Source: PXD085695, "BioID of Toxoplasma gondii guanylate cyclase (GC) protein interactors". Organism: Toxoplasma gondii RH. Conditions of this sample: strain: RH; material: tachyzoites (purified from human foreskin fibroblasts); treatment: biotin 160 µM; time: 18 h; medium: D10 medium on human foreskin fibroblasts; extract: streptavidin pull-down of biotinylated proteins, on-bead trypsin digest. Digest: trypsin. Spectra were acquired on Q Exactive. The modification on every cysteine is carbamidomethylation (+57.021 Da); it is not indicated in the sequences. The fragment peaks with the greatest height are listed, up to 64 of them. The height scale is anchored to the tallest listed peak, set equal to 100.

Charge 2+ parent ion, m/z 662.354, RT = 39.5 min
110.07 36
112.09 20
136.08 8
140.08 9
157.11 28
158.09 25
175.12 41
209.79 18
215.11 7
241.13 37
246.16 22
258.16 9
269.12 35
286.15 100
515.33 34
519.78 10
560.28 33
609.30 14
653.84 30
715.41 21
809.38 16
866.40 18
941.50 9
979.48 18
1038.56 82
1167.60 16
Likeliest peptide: REPPEAEGLLGR (almost certain)
Formula: C56H94N18O19
Intensity explained: 77%
Cleavages seen: 8 of 11
Measured neutral mass: 1322.693 Da
Residues whose order the peaks leave open: P4-E5, A6-E7, L10-G11
Explained peaks:
110.07 36 ?
112.09 20 imm(R-NH3)
136.08 8 ?
140.08 9 ?
157.11 28 y1-H2O+
158.09 25 y1-NH3+
175.12 41 y1+
209.79 18 ?
215.11 7 y2-NH3+
241.13 37 ?
246.16 22 ?
258.16 9 a2+
269.12 35 b2-NH3+
286.15 100 b2+
515.33 34 y5+
519.78 10 y10++
560.28 33 ?
609.30 14 b5+
653.84 30 parent-NH3++
715.41 21 y7+
809.38 16 b7+
866.40 18 b8+
941.50 9 y9+
979.48 18 b9+
1038.56 82 y10+
1167.60 16 y11+